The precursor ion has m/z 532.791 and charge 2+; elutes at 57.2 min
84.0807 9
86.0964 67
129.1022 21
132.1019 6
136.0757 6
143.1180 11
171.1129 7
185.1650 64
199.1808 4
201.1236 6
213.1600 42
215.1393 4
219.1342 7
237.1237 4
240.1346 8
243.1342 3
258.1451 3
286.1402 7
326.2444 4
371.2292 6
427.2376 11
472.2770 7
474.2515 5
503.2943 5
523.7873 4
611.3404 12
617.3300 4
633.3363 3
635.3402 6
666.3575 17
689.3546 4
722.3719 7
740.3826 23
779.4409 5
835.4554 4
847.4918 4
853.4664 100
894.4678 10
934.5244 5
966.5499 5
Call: GLDIYQTRV
Conf.: 98%
Could also be: n/a
Chemical formula: C47H77N13O15
Monoisotopic mass: 1063.5662 Da
Explained intensity: 28%
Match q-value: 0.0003
Protein: ER membrane protein complex subunit 1 (EMC1, Q8N766)
Species: Homo sapiens
Order not fixed by the main ion series: G1-L2, Q6-R8
Labelled peaks:
84.0807 9 ?
86.0964 67 imm. L/I
129.1022 21 ?
132.1019 6 ?
136.0757 6 imm. Y
143.1180 11 a2
171.1129 7 b2
185.1650 64 ?
199.1808 4 ?
201.1236 6 ?
213.1600 42 ?
215.1393 4 ?
219.1342 7 ?
237.1237 4 ?
240.1346 8 ?
243.1342 3 ?
258.1451 3 a3
286.1402 7 b3
326.2444 4 ?
371.2292 6 ?
427.2376 11 ?
472.2770 7 ?
474.2515 5 b8++
503.2943 5 y4
523.7873 4 prec-H2O++
611.3404 12 ?
617.3300 4 ?
633.3363 3 ?
635.3402 6 ?
666.3575 17 y5
689.3546 4 ?
722.3719 7 ?
740.3826 23 ?
779.4409 5 y6
835.4554 4 ?
847.4918 4 ?
853.4664 100 ?
894.4678 10 y7
934.5244 5 ?
966.5499 5 ?
Looks chimeric with: VIIEKTYSL/2 at m/z 533.31, with 132.1019 = y1, 213.1600 = b2, 219.1342 = y2, 326.2444 = b3, 611.3404 = y5, 740.3826 = y6, 847.4918 = b7, 853.4664 = y7, 934.5244 = b8, 966.5499 = y8

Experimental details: Species sampled: Homo sapiens. Recorded for this sample: run type: fraction series; strain: SK-N-MC expressing HLA-A*02:01; material: cells; health: Ewing sarcoma; treatment: interferon gamma; dose: 100 IU/mL; time: 24 h; extract: HLA class I peptides (bb7.2 immunoprecipitation); fraction: 9. The workflow contained no protease digestion step. MS instrument: Orbitrap Fusion | fragmentation: HCD.